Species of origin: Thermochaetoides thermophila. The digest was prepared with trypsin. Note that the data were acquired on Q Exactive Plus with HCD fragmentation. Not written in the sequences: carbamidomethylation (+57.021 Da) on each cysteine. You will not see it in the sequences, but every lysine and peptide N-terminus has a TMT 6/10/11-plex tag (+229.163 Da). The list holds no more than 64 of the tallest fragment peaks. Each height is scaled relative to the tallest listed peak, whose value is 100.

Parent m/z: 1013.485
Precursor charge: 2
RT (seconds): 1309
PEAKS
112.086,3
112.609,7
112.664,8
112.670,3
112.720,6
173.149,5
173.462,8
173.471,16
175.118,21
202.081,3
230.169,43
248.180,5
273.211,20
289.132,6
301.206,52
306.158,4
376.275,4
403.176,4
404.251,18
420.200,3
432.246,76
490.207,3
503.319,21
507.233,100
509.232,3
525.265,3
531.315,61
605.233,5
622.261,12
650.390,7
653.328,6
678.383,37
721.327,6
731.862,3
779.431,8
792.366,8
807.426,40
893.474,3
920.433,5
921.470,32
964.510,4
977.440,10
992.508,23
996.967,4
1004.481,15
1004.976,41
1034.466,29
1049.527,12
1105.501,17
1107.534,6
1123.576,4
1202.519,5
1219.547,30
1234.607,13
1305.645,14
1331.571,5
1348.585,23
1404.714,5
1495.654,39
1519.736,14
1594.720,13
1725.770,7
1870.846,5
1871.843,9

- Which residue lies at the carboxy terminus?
  Arginine, written R.

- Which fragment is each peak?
  112.086 (imm. R-NH3) | 175.118 (y1) | 202.081 (SN internal) | 230.169 (cleaved tag) | 273.211 (a1) | 289.132 (y2-NH3) | 301.206 (b1) | 306.158 (y2) | 403.176 (y3-NH3) | 404.251 (a2) | 420.200 (y3) | 432.246 (b2) | 490.207 (y4-NH3) | 503.319 (a3) | 507.233 (y4) | 531.315 (b3) | 605.233 (y5-NH3) | 622.261 (y5) | 650.390 (a4) | 678.383 (b4) | 721.327 (y6) | 779.431 (a5) | 792.366 (y7) | 807.426 (b5) | 893.474 (a6) | 921.470 (b6) | 964.510 (a7) | 977.440 (y9) | 992.508 (b7) | 1004.481 (precursor-H2O^2) | 1004.976 (precursor-NH3^2) | 1034.466 (y10) | 1049.527 (b8) | 1105.501 (y11) | 1202.519 (y12-NH3) | 1219.547 (y12) | 1234.607 (b10) | 1305.645 (b11) | 1331.571 (y13-NH3) | 1348.585 (y13) | 1404.714 (b12) | 1495.654 (y14) | 1519.736 (b13) | 1594.720 (y15) | 1725.770 (y16)

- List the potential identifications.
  {"AMVFENAGGQAVDSNMR": "very high, 99%"}

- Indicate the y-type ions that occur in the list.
  y1, y2, y3, y4, y5, y6, y7, y9, y10, y11, y12, y13, y14, y15 and y16.

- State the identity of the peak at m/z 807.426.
  m/z 807.426, ion b5, the first 5 residues (AMVFE), charge 1+.

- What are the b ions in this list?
  b1, b2, b3, b4, b5, b6, b7, b8, b10, b11, b12 and b13.